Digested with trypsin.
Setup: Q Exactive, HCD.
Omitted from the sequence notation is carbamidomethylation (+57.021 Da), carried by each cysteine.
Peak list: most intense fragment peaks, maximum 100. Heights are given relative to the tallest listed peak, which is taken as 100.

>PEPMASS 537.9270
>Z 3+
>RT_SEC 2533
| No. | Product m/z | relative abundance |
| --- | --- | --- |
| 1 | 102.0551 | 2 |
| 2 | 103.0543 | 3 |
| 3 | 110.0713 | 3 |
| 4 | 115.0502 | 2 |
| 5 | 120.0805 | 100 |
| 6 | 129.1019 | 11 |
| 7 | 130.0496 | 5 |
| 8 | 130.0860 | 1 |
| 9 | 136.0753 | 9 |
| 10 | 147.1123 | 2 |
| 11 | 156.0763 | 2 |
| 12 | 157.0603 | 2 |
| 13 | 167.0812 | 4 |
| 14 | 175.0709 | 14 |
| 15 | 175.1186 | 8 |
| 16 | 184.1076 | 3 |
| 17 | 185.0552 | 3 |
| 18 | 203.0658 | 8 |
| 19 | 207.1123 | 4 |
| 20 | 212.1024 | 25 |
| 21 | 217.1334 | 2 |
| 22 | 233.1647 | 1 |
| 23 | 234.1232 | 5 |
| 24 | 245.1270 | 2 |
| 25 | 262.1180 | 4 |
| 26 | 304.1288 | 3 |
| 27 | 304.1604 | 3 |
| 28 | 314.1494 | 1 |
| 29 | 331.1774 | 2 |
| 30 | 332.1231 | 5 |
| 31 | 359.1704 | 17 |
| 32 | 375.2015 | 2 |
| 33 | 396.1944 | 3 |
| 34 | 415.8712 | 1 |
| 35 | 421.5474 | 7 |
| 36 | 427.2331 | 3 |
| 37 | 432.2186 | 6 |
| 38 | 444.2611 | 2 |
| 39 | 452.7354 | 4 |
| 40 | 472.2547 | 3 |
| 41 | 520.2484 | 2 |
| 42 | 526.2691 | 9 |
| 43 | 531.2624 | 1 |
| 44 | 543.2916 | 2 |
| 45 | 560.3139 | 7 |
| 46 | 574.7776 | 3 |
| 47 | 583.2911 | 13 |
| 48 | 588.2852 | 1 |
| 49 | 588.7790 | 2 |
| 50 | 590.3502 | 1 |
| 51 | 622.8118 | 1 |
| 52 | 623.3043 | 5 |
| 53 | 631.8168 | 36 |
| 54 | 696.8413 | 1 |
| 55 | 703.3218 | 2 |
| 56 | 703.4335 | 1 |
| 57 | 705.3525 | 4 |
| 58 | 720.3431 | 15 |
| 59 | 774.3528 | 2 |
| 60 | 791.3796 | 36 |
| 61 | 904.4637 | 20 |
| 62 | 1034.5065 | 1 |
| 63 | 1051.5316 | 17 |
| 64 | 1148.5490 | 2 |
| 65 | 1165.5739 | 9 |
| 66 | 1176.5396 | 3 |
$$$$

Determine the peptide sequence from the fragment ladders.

Precursor: m/z 537.9270; charge: 3+; neutral mass: 1610.759 Da.

The y series goes from the C-terminus, and its starting value is water plus a proton (19.018):
y1 175.1186: +156.1008 = R
y2 304.1604: +129.0418 = E
y3 432.2186: +128.0582 = Q
y4 560.3139: +128.0953 = K
y5 720.3431: +160.0292 = C(+57.02)
y6 791.3796: +71.0365 = A
y7 904.4637: +113.0841 = L/I
y8 1051.5316: +147.0679 = F
y9 1165.5739: +114.0423 = N
Going from the last y ion to the whole peptide (MH+): 446.19 = an unread stretch

Reading, N- to C-terminus: <gap 446.19>NFLACKQER (unresolved stretches are given as masses). L stands for leucine or isoleucine, which have the same mass.

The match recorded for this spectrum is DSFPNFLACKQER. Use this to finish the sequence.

446.19: DSFP, 446.180 by calculation
Total: 1610.751 Da calculated, 1610.759 Da from the precursor.

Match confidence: strong, 90%
Labelled peaks: 175.1186 -> y1 +R, 304.1604 -> y2 +E, 432.2186 -> y3 +Q, 560.3139 -> y4 +K, 720.3431 -> y5 +C, 791.3796 -> y6 +A, 396.1944 -> y6++, 904.4637 -> y7 +L, 452.7354 -> y7++, 1051.5316 -> y8 +F, 526.2691 -> y8++, 1165.5739 -> y9 +N, 583.2911 -> y9++, 631.8168 -> y10++ +P, 421.5474 -> y10+++, 705.3525 -> y11++ +F, 203.0658 -> b2 +DS, 543.2916 -> y4-NH3, 703.3218 -> y5-NH3, 774.3528 -> y6-NH3, 1034.5065 -> y8-NH3, 1148.5490 -> y9-NH3, 574.7776 -> y9-NH3++, 622.8118 -> y10-H2O++, 623.3043 -> y10-NH3++, 696.8413 -> y11-NH3++, 185.0552 -> b2-H2O, 332.1231 -> b3-H2O, 175.0709 -> a2, 184.1076 -> internal-PN-CO, 212.1024 -> internal-PN, 217.1334 -> internal-FP-CO, 234.1232 -> internal-NF-CO, 245.1270 -> internal-FP, 262.1180 -> internal-NF, 359.1704 -> internal-FPN, 375.2015 -> internal-NFL, 472.2547 -> internal-PNFL, 102.0551 -> imm E, 120.0805 -> imm F